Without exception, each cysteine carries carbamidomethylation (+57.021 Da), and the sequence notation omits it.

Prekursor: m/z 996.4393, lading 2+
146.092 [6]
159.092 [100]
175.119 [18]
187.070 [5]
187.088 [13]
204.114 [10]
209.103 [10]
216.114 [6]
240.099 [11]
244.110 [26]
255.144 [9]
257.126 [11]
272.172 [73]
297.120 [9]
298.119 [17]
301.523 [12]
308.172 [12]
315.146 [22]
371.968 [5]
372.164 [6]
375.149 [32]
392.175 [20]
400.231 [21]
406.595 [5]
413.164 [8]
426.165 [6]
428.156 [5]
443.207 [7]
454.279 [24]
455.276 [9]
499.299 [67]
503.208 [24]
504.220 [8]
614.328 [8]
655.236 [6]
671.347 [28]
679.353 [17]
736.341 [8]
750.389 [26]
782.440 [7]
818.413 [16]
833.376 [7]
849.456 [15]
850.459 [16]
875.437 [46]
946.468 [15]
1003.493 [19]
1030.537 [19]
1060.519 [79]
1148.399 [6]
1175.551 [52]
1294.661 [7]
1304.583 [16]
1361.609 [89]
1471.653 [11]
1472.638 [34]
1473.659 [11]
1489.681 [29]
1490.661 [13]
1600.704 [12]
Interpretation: MGWQQGEDGGAGFGDVQPR
P(correct): 0.99
Mods: none | Chemical formula: C84H122N26O29S | Monoisotopic mass: 1990.8592 Da | Error: +2.4 ppm | Explained intensity: 72% | Bond coverage: 16 of 18 | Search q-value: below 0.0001 | From protein: Aminoacyltransferase (OGH68_18515, A0ABY6I980) | Residues: 155-173 | Taxon: Streptomyces peucetius | Order not shown by the fragments: M1-W3
Assigned peaks: 175.119: y1; 272.172: y2; 400.231: y3; 499.299: y4; 614.328: y5; 671.347: y6; 818.413: y7; 875.437: y8; 946.468: y9; 1003.493: y10; 1060.519: y11; 1175.551: y12; 1304.583: y13; 1361.609: y14; 1489.681: y15; 375.149: b3; 503.208: b4; 255.144: y2-NH3; 1471.653: y15-H2O; 1472.638: y15-NH3; 1600.704: y16-NH3; 187.070: int. GE; 216.114: int. GW-CO; 244.110: int. GW; 257.126: int. QQ; 315.146: int. WQ; 372.164: int. GWQ; 443.207: int. WQQ; 159.092: imm. W

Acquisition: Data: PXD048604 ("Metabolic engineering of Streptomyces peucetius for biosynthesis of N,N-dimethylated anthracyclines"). The analysed material came from Streptomyces peucetius subsp. caesius. The protease used was trypsin. Peptides were fragmented with HCD and the spectra were recorded on Q Exactive HF.